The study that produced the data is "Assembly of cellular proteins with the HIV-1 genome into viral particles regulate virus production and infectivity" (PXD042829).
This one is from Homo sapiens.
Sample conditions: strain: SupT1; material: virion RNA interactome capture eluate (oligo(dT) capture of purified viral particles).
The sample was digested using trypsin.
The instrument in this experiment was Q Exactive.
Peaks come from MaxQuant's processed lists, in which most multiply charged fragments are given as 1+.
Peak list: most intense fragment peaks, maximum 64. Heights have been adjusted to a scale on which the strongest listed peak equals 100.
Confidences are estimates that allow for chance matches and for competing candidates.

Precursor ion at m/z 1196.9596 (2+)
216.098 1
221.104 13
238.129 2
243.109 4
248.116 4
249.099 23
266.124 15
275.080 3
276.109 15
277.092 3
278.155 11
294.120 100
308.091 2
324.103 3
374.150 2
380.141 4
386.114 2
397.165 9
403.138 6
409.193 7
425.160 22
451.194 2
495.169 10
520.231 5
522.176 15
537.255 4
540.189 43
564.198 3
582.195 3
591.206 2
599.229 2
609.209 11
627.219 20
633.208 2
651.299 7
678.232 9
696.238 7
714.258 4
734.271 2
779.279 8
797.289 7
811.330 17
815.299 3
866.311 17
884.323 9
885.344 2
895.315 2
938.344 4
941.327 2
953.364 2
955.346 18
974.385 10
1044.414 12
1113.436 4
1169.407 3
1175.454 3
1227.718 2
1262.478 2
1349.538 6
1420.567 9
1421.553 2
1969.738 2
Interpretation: (fo)-QHMDSSTSAASSSNYC(cam)NQMMK (0.85)
Molecular formula: C92H145N29O38S4
Calculated monoisotopic mass: 2391.9188 Da
Explained intensity: 76%
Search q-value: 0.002
Species: Bos taurus
Residues the ladder does not order: Q1-H2, S8-A9, S13-N14, M20-K21
Fragment annotation:
ion	m/z
y2	278.155
y3	409.193
y4	537.255
y5	651.299
y6	811.330
y7	974.385
y9	1175.454
y10	1262.478
y11	1349.538
y12	1420.567
b2	294.120
b3	425.160
b4	540.189
b5	627.219
b6	714.258
b7	815.299
b10	1044.414
y4-NH3	520.231
b2-H2O	276.109
b2-NH3	277.092
b4-H2O	522.176
b5-H2O	609.209
b6-H2O	696.238
b7-H2O	797.289
b8-H2O	884.323
b9-H2O	955.346
b11-H2O	1113.436
a2	266.124
a3	397.165
a5	599.229
int(NQ)	243.109
int(C(cam)N)	275.080
int(YC(cam))	324.103
int(NQM)	374.150
int(C(cam)NQ)	403.138